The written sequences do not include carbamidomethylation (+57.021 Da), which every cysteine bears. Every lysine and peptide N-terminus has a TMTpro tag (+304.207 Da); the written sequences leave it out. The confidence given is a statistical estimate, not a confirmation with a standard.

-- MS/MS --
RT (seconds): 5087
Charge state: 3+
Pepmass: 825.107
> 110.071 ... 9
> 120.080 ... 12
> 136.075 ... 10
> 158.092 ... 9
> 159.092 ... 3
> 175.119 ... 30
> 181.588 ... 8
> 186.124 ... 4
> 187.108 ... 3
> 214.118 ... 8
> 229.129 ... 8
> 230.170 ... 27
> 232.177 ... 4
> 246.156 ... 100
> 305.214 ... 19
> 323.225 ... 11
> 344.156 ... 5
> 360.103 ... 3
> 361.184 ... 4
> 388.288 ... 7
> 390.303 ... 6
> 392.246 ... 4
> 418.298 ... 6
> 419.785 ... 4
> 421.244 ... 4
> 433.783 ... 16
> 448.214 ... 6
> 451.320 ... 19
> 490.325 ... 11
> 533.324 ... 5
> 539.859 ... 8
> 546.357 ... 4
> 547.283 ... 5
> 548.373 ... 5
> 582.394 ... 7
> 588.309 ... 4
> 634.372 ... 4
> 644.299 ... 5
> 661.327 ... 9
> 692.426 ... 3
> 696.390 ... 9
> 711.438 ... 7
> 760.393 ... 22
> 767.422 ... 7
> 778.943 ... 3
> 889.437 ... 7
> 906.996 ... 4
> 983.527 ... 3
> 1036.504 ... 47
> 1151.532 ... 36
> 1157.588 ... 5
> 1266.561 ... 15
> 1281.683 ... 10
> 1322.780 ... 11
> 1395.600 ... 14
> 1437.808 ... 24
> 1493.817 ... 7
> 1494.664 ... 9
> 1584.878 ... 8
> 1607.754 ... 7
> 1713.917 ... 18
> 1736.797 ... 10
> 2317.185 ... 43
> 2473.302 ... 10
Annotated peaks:
120.080,immonium F
158.092,y1-NH3+
175.119,y1+
186.124,int(VN-CO)
187.108,int(VS)
214.118,int(VN)
229.129,y2-NH3+
246.156,y2+
305.214,cleaved tag
344.156,y3-NH3+
360.103,int(EDD)
361.184,y3+
433.783,b2++
448.214,y4+
490.325,b3++
539.859,b4++
547.283,y5+
644.299,y6-NH3+
661.327,y6+
760.393,y7+
889.437,y8+
906.996,b10++
1036.504,y9+
1151.532,y10+
1266.561,y11+
1322.780,b6+
1395.600,y12+
1437.808,b7+
1494.664,y13+
1584.878,b8+
1607.754,y14+
1713.917,b9+
1736.797,y15+
2473.302,prec+
Sequence: KELVEDDFEVNVSDAR 99%
Modifications: only the fixed ones
Backbone bonds with an ion: 15 of 15
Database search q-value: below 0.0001
Protein match: ESF1 homolog (Esf1, Q3V1V3)
Protein positions: 740-755
Order not shown by the fragments: none

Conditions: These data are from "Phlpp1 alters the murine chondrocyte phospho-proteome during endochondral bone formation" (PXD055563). Material from Mus musculus was analysed. The sample: material: chondrocytes; extract: total protein (unenriched); fraction: 06. Proteolytic enzyme: trypsin. Instrument of acquisition: Orbitrap Fusion Lumos.